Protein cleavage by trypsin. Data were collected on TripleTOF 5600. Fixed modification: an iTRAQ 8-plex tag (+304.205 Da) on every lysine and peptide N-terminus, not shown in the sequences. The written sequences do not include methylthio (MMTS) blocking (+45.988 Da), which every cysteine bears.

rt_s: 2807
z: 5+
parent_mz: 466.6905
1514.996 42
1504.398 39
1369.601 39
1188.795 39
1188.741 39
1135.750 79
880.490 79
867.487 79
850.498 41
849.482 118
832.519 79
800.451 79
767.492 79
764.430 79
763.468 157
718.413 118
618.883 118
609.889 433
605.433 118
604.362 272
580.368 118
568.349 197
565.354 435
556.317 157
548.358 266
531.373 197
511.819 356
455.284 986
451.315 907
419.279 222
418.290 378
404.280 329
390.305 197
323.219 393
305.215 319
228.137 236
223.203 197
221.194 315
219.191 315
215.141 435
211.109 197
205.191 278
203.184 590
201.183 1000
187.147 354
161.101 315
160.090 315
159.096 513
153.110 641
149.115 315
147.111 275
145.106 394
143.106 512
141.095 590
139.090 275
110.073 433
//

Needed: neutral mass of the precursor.
2328.416 Da, calculated as (m/z − 1.00728) × 5.

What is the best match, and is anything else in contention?
KGDILTLLNSTNK [99%]

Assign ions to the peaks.
y1 451.32; y2 565.35; y5 867.49; b3^2+ 455.28; b4^2+ 511.82; b5 1135.75; b6^2+ 618.88; b10^2+ 832.52; y5-18 849.48; b6-18^2+ 609.89

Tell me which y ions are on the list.
y1, y2 and y5.

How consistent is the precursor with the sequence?
m/z (calc) = 466.6902; error = +0.7 ppm.